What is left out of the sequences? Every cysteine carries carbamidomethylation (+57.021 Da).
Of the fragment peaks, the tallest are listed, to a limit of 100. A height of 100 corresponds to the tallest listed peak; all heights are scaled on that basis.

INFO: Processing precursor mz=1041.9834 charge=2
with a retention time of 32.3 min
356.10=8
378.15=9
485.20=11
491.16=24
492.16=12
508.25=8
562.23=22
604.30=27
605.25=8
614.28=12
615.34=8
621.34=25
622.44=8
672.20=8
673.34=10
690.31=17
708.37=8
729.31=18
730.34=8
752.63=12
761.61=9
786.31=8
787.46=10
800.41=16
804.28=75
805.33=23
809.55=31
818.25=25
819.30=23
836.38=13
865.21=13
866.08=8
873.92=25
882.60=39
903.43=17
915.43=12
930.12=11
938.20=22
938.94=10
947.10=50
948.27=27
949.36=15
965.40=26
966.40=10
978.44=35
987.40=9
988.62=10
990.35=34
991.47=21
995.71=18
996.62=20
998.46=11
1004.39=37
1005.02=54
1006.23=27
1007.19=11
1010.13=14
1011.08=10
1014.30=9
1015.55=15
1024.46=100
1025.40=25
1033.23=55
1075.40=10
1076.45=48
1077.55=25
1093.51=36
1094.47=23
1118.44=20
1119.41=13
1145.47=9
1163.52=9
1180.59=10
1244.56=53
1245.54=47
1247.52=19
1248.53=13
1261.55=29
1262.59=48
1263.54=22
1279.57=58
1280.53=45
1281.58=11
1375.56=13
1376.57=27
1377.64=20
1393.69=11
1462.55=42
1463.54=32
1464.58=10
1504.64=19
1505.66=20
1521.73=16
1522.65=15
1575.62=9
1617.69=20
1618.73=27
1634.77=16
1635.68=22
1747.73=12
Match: QHELLSQEQSVNQLEEDG
P(correct): 99%
Elemental formula: C85H135N25O36 | Error: +1.0 ppm | Explained intensity: 60% | Bonds covered: 15 of 17 | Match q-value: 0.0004 | Precursor neutral mass: 2081.952 Da | Cleavage: one end was not made by the enzyme | Order taken from the database: H2-L4
Fragment annotation: b3-NH3 at 378.15 | b4-NH3 at 491.16 | b4 at 508.25 | y5 at 562.23 | b5-NH3 at 604.30 | b5-NH3 isotope at 605.25 | b5 at 621.34 | b5 isotope at 622.44 | y6-H2O at 672.20 | b6-H2O or y6 at 690.31 | b6 at 708.37 | y7-H2O at 786.31 | y7 at 804.28 | y7 isotope at 805.33 | b7 at 836.38 | b15++ at 882.60 | y8 at 903.43 | b16++ at 947.10 | b8 at 965.40 | b8 isotope at 966.40 | y17++ at 978.44 | y9 at 990.35 | y9 isotope at 991.47 | b17++ at 1004.39 | precursor-H2O++ at 1033.23 | b9-H2O at 1075.40 | b9-NH3 at 1076.45 | b9-NH3 isotope at 1077.55 | b9 at 1093.51 | b9 isotope at 1094.47 | y10 at 1118.44 | y10 isotope at 1119.41 | b10-NH3 at 1163.52 | b10 at 1180.59 | y11 at 1247.52 | y11 isotope at 1248.53 | b11-H2O at 1261.55 | b11-NH3 at 1262.59 | b11-NH3 isotope at 1263.54 | b11 at 1279.57 | b11 isotope at 1280.53 | y12 at 1375.56 | b12-NH3 at 1376.57 | b12-NH3 isotope at 1377.64 | b12 at 1393.69 | y13 at 1462.55 | y13 isotope at 1463.54 | b13-NH3 at 1504.64 | b13-NH3 isotope at 1505.66 | b13 at 1521.73 | b13 isotope at 1522.65 | y14 at 1575.62 | b14-NH3 at 1617.69 | b14 at 1634.77

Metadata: Instrument: Orbitrap Fusion ETD; fragmentation: CID. MS2 resolution: low (0.5 m/z tolerance). The sample consists of synthetic peptides.